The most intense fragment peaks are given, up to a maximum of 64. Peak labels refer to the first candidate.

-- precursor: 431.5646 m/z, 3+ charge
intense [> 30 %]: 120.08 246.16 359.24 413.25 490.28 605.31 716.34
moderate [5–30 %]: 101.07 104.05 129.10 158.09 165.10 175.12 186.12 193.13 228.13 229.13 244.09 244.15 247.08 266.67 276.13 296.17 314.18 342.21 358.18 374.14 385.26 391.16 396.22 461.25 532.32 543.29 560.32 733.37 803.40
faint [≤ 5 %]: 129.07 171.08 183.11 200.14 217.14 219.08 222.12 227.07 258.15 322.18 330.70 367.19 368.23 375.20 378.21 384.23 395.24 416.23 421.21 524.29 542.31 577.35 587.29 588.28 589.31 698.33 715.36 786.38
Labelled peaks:
ion	m/z
y5+	605.31
immonium F	120.08
y3+	359.24
y4+	490.28
y2+	246.16
y6-NH3+	716.34
b4+	413.25
y6+	733.37
y1+	175.12
immonium Q	101.07
immonium M	104.05
b2+	186.12
b3+	314.18
b5+	560.32
b7+	803.40
b4-NH3+	396.22
y6-H2O++	358.18
a4+	385.26
FQ internal	276.13
y2-NH3+	229.13
FQD internal	391.16
b3-H2O+	296.17
y1-NH3+	158.09
b5-NH3+	543.29
a5+	532.32
QV internal	228.13
y3-NH3+	342.21
DM internal	247.08
QD internal	244.09
b7-NH3+	786.38
QV-CO internal	200.14
DM-CO internal	219.08
b4-H2O+	395.24
y5-H2O+	587.29
b5-H2O+	542.31
QVF internal	375.20
y6-H2O+	715.36
y5-NH3+	588.28
Possible identities: {"GKQVFQDMLAR": "high"}
Theoretical neutral mass: 1291.6707 Da; Precursor mass error: +1.0 ppm; Matched intensity: 83%; Cleavages seen: 9 of 10; From protein: Histidinol-phosphate aminotransferase (hisC, B2UPR9); Location: 316-326; Protein's organism: Akkermansia muciniphila; Residues the ladder does not order: G1-K2

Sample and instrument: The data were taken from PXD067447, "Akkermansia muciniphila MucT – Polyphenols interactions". Sample origin: Akkermansia muciniphila ATCC BAA-835. Sample details: strain: MucT (ATCC BAA-835); material: cells; medium: basal medium; treatment: vehicle control; time: 21 h. Enzyme: trypsin. The instrument was Orbitrap Exploris 480, and the fragmentation method was HCD.